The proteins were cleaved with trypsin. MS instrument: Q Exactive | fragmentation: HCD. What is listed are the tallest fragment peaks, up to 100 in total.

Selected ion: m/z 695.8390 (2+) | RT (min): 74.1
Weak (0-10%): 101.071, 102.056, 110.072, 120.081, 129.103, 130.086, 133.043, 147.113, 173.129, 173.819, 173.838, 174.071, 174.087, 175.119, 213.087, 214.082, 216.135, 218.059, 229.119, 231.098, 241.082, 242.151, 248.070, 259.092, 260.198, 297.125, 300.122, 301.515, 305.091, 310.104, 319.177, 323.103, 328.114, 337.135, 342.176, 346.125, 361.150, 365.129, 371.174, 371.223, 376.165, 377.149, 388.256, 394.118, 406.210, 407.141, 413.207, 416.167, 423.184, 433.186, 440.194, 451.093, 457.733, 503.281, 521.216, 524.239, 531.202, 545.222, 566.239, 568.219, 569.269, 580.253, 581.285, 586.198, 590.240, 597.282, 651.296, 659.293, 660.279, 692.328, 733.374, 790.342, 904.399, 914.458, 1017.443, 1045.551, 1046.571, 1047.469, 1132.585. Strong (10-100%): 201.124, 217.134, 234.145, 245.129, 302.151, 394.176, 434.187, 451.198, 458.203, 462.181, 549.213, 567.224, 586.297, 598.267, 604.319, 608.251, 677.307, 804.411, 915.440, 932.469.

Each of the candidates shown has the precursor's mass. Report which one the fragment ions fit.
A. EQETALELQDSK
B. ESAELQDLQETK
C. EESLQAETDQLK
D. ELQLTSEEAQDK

Option C. Tally of matched b and y ions: 3 for A, 2 for B, 11 for C and 1 for D.

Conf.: confident
Annotated peaks:
ion	m/z
imm Q	101.071
a1	102.056
y1-H2O	129.103
y1-NH3	130.086
y1	147.113
a2	231.098
b2-H2O	241.082
b2	259.092
y2	260.198
b3-H2O	328.114
b3	346.125
y3	388.256
y8-H2O²⁺	457.733
y4	503.281
y6	733.374
y7	804.411
y8-H2O	914.458
y8-NH3	915.440
y8	932.469
y9	1045.551
y10	1132.585